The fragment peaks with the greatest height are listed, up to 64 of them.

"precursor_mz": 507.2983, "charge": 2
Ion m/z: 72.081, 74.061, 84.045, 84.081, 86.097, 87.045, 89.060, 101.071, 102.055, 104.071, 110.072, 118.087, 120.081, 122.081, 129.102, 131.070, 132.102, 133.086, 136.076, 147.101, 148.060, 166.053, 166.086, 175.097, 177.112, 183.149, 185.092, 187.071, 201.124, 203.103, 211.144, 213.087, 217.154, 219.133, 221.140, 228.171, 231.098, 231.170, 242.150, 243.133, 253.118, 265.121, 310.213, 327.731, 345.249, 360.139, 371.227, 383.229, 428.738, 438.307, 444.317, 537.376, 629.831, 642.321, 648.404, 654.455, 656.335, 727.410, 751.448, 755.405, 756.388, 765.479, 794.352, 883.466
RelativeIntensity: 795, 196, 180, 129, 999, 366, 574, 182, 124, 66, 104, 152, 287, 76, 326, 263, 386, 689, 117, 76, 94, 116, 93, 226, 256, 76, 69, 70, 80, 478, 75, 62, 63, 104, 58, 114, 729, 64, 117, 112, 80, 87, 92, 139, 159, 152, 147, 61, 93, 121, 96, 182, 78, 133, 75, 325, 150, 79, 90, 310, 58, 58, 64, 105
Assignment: TEEPIVKVV
Confidence: very strong
Runners-up: nothing close
Modifications: none | Molecular formula: C46H80N10O15 | Calculated mass: 1012.5805 Da | Mass error: +1.6 ppm | Explained intensity: 43% | Bonds covered: 6 of 8 | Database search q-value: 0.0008 | Source protein: Cullin-3 (CUL3, Q13618) | Protein positions: 256-264 | Taxon: Homo sapiens | Neutral mass: 1012.582 Da | Order not fixed by the main ion series: T1-E2, P4-I5
Fragment matches: 72.081 [immonium V] | 74.061 [a1] | 84.045 [immonium E-H2O] | 84.081 [immonium K-NH3] | 86.097 [immonium L/I] | 102.055 [immonium E] | 118.087 [y1] | 203.103 [a2] | 213.087 [b2-H2O] | 217.154 [y2] | 231.098 [b2] | 310.213 [internal PIV] | 327.731 [y6++] | 345.249 [y3] | 360.139 [b3] | 438.307 [internal PIVK] | 444.317 [y4] | 537.376 [internal PIVKV] | 654.455 [y6] | 765.479 [y7-H2O]

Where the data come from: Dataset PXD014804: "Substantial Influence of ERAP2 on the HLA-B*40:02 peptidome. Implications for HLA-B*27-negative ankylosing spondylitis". Taxonomy: Homo sapiens. Recorded for this sample: strain: HMy2.C1R transfected with HLA-B*40:02; material: B lymphoblastoid cells; extract: HLA class I-bound peptides (W6/32 immunoaffinity, acid elution). Prep note: protease digestion skipped. The measurements used Q Exactive as the mass spectrometer and HCD for fragmentation.